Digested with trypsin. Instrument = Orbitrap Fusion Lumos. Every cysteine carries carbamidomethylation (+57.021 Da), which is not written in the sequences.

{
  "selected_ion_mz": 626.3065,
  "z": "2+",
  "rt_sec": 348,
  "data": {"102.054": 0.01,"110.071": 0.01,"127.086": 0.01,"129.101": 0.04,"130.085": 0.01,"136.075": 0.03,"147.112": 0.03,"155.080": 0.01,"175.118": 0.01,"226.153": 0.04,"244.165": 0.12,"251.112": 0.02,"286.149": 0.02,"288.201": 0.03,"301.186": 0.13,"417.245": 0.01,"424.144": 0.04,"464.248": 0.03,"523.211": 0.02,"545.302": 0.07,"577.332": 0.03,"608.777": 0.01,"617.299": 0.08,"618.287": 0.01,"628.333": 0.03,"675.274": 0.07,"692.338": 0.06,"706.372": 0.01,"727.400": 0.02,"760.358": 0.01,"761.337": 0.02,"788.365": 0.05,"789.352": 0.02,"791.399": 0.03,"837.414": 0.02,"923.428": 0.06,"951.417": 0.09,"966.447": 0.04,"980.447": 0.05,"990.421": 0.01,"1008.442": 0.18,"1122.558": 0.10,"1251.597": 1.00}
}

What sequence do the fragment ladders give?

Taking the precursor at m/z 626.3065 with its charge of 2+, we get a neutral mass of 1250.598 Da.

The y series is read from the C-terminus and starts from water plus a proton (19.018):
y1 147.112: +128.094 = K
y2 244.165: +97.053 = P
y3 301.186: +57.021 = G
y4 464.248: +163.062 = Y
y5 577.332: +113.084 = L/I
y6 706.372: +129.040 = E
y7 837.414: +131.042 = M
y8 966.447: +129.033 = E
y9 1122.558: +156.111 = R
Whole peptide (MH+) minus the last y ion: 129.05 = E

b series (read from the N-terminus; start 1.007, a proton):
b2 286.149: +285.142 = a gap, perhaps E + R, or V + W
b? 675.274: +389.125 = a gap that this step does not resolve
b? 788.365: +113.091 = L/I
b? 951.417: +163.052 = Y
b? 1008.442: +57.025 = G
Between the last b ion and the whole peptide (MH+ - H2O): 225.15 = a gap, perhaps K + P

The peptide that matches is EREMELYGPK, with a calculated mass of 1250.597 Da. Note that the steps do not separate L from I.

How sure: 99%
Assigned peaks:
a1 102.054
y1-H2O 129.101
y1-NH3 130.085
imm. Y 136.075
y1 147.112
y2-H2O 226.153
y2 244.165
b2 286.149
y3 301.186
y4 464.248
y5 577.332
precursor-H2O 2+ 617.299
b5 675.274
y6 706.372
a6 760.358
b6 788.365
y7 837.414
a7 923.428
b7 951.417
y8 966.447
a8 980.447
b8-H2O 990.421
b8 1008.442
y9 1122.558
precursor 1251.597